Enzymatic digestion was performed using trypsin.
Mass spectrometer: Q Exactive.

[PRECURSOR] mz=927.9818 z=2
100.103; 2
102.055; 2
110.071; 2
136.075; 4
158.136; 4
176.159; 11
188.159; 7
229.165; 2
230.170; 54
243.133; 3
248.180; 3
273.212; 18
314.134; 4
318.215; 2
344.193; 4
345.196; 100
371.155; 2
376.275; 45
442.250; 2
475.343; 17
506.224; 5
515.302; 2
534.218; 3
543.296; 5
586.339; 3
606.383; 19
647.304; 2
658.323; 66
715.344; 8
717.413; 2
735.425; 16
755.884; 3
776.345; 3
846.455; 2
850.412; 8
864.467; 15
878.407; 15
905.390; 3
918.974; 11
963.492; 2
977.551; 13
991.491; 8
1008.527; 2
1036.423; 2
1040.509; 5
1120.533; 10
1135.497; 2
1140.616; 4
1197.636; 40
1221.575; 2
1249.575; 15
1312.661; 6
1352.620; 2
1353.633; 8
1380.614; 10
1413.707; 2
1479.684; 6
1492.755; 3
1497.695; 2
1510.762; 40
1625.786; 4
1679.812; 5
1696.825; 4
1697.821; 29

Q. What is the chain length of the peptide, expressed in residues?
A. 12 amino acid residues.

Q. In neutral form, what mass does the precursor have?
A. With 1.00728 as the proton mass, (m/z − 1.00728) × 2 = 1853.949 Da.

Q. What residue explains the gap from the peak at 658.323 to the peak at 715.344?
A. They sit 57.021 apart, and that matches glycine (G) (residue mass 57.021).

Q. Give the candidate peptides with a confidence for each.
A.
- [TMT6plex]-DPTDGYLEEMVK[TMT6plex] (confidence 0.99)

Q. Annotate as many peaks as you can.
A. Imm-E = 102.055; Imm-Y = 136.075; intact tag = 230.170; int LE = 243.133; int PTD = 314.134; b(1) = 345.196; int PTDG = 371.155; y(1) = 376.275; b(2) = 442.250; y(2) = 475.343; a(3) = 515.302; int PTDGY = 534.218; b(3) = 543.296; y(3) = 606.383; int PTDGYL = 647.304; b(4) = 658.323; b(5) = 715.344; y(4)-H2O = 717.413; y(4) = 735.425; y(11) 2+ = 755.884; y(5)-H2O = 846.455; a(6) = 850.412; y(5) = 864.467; b(6) = 878.407; precursor-H2O 2+ = 918.974; a(7) = 963.492; y(6) = 977.551; b(7) = 991.491; b(8) = 1120.533; y(7) = 1140.616; y(8) = 1197.636; a(9) = 1221.575; b(9) = 1249.575; y(9) = 1312.661; a(10) = 1352.620; b(10) = 1380.614; y(10) = 1413.707; b(11) = 1479.684; y(11)-H2O = 1492.755; y(11) = 1510.762

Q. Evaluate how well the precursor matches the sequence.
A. The expected m/z is 927.9816, making the error +0.2 ppm.

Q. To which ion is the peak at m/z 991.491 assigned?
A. For m/z 991.491, the assignment is b(7): the first 7 residues (DPTDGYL), charge 1+.

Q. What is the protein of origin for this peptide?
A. EF-hand domain-containing protein (NEMVEDRAFT_v1g240868, A7RUY1), residues 63 to 74.